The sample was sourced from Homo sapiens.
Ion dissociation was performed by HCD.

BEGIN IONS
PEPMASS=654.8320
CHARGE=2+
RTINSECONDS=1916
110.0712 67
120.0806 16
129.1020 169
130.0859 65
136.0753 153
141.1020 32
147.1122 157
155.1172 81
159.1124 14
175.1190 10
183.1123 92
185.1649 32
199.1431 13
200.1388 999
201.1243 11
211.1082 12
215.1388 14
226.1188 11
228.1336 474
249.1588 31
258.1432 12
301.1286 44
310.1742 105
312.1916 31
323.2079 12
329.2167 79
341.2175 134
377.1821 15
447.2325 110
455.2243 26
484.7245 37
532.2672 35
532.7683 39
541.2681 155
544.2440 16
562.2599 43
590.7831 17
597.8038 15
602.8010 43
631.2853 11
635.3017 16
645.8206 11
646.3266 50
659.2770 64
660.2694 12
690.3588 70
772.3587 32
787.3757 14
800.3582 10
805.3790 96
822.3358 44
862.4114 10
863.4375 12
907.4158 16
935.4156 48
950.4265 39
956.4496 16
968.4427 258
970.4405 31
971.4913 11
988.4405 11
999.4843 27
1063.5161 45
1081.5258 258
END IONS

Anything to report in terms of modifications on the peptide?
No modifications to list.

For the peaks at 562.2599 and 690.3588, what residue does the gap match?
Spacing 128.0989 -> lysine (K), residue mass 128.0950.

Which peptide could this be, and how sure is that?
1) NILYDKDHYK, high

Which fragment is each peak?
| m/z | ion |
|---|---|
| 147.1122 | y1 |
| 310.1742 | y2 |
| 447.2325 | y3 |
| 562.2599 | y4 |
| 690.3588 | y5 |
| 805.3790 | y6 |
| 968.4427 | y7 |
| 484.7245 | y7^2 |
| 1081.5258 | y8 |
| 541.2681 | y8^2 |
| 597.8038 | y9^2 |
| 228.1336 | b2 |
| 341.2175 | b3 |
| 999.4843 | b8 |
| 129.1020 | y1-H2O |
| 130.0859 | y1-NH3 |
| 544.2440 | y4-H2O |
| 787.3757 | y6-H2O |
| 950.4265 | y7-H2O |
| 1063.5161 | y8-H2O |
| 211.1082 | b2-NH3 |
| 323.2079 | b3-H2O |
| 200.1388 | a2 |
| 971.4913 | a8 |
| 645.8206 | precursor-H2O^2 |
| 301.1286 | int HY |
| 110.0712 | immonium H |
| 136.0753 | immonium Y |

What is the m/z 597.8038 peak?
It is y9^2 at m/z 597.8038: the last 9 residues (ILYDKDHYK), charge 2+.

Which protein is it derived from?
GTP-binding protein 4 (GTPBP4, Q9BZE4), residues 84 to 93.

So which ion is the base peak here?
The peak at m/z 200.1388 is a2: the first 2 residues (NI), charge 1+, minus CO.

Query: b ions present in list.
b2, b3 and b8.